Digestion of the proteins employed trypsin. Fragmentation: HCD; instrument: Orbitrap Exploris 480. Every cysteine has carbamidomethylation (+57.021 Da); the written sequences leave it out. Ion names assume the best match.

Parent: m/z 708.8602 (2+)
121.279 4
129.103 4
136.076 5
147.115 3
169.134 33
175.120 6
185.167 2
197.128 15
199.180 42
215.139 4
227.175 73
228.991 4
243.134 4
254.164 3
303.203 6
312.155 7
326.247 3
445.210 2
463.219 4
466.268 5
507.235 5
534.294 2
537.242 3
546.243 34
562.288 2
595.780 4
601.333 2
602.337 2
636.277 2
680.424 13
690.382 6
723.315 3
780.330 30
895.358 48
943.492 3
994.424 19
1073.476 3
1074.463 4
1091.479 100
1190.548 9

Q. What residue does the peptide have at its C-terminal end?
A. Residue: arginine (R).

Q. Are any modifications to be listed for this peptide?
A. No.

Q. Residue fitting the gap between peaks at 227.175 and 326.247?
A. A gap of 99.072 fits valine (V), residue mass 99.068.

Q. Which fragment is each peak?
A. {"y1 +R": 175.120, "y4 +NSM": 507.235, "y5 +E": 636.277, "y6 +S": 723.315, "y7 +G": 780.330, "y8 +D": 895.358, "y9 +V": 994.424, "y10 +P": 1091.479, "y10++": 546.243, "y11 +V": 1190.548, "y11++": 595.780, "b2 +IL": 227.175, "b3 +V": 326.247, "y10-H2O": 1073.476, "y10-NH3": 1074.463, "y10-H2O++": 537.242, "a2": 199.180, "internal-VP-CO": 169.134, "internal-VP": 197.128, "internal-PVD": 312.155}

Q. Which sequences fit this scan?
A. ILVPVDGSENSMR
Est. probability: 0.99